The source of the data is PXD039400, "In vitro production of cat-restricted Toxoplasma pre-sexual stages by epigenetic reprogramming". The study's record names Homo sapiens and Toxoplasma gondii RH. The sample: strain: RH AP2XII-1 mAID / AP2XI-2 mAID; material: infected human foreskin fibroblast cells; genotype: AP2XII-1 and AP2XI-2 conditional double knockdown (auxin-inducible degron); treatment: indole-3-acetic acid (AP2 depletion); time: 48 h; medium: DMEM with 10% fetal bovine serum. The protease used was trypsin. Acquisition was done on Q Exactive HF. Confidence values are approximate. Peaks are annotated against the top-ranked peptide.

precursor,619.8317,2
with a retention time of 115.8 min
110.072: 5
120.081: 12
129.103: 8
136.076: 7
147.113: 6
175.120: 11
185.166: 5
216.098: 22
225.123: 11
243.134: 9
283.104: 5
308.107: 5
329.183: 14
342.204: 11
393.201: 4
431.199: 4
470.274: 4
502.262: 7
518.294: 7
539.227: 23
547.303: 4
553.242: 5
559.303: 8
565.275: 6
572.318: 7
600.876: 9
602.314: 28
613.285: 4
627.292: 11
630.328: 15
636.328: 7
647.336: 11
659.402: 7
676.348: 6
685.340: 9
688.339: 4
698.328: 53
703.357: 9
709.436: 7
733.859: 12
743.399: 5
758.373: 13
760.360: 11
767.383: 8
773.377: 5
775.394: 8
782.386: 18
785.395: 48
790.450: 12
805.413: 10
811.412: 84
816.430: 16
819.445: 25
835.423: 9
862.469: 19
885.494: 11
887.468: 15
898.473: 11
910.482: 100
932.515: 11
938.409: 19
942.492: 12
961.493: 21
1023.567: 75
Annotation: y1 = 175.120, y4 = 627.292, y5 = 698.328, y6 = 811.412, y7 = 910.482, y8 = 1023.567, b2 = 216.098, b3 = 329.183, y3-NH3 = 539.227, Imm-Y = 136.076
Sequences that fit:
1. SQIVIAAW(diox)YR (prob. 85%)
2. something unlisted (prob. 15%)
Formula: C57H87N15O16 | Monoisotopic mass: 1237.6455 Da | Matched intensity: 41% | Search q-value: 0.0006 | Source protein: Unconventional myosin-Ib (MYO1B, O43795) | Position in protein: 730-739 | Organism: Homo sapiens | Neutral mass: 1237.649 Da | Stretches of unproven order: S1-Q2, A7-Y9